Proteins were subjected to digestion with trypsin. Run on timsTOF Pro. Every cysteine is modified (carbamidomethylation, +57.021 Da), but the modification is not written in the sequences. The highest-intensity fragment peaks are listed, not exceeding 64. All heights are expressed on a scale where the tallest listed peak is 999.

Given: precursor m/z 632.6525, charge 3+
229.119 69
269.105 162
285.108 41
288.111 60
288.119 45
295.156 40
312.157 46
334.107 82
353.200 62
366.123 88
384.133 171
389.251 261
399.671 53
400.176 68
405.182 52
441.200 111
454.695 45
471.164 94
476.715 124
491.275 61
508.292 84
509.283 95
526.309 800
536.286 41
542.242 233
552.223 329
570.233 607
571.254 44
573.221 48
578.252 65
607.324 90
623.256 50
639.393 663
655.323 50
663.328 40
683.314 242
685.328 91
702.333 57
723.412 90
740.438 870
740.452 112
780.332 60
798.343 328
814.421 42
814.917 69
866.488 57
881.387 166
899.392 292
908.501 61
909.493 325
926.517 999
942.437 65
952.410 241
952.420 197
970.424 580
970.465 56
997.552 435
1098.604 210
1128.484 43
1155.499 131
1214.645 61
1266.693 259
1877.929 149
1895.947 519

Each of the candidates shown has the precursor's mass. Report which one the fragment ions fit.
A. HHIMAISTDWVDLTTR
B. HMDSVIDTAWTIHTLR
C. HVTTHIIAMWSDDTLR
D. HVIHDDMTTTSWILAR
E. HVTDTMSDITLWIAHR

B
A count of matched b and y ions gives 0 for A, 18 for B, 1 for C, 0 for D and 0 for E.

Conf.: 99%
Peak identities:
229.12	internal ID
269.11	b2
288.12	internal DTA
334.11	internal MDS
366.12	b3-H2O
384.13	b3
389.25	y3
399.67	b7++
441.20	b8-H2O++
471.16	b4
476.72	b9-H2O++
508.29	y4-H2O
509.28	y4-NH3
526.31	y4
552.22	b5-H2O
570.23	b5
607.32	y10++
639.39	y5
655.32	a6
683.31	b6
723.41	y6-NH3
740.44	y6
780.33	b7-H2O
798.34	b7
814.42	y14++
814.92	y14++ 13C
881.39	b8-H2O
899.39	b8
908.50	y7-H2O
909.49	y7-NH3
926.52	y7
942.44	a9
952.42	b9-H2O
970.42	b9
997.55	y8
1098.60	y9
1895.95	prec